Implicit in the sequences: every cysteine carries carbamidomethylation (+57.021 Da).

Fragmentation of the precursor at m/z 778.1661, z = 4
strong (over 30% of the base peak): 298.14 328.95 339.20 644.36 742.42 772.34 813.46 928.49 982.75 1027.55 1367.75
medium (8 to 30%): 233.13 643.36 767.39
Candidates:
  HAM(+15.99)EIIHLLTDQNPIQVIVDAVINSGPR	about even, 60%
Labelled peaks: 339.20 internal PIQ, 643.36 y6, 742.42 y7, 813.46 y8, 928.49 y9, 1027.55 y10, 1367.75 y13

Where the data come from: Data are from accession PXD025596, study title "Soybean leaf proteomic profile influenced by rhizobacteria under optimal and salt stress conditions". In terms of species, the sample is from Glycine max. Experimental condition: material: leaf; setting: growth chamber, vermiculite; time: 28 days after planting. Enzymatic digestion was performed using trypsin. The mass spectrometer used for acquisition was Q Exactive HF.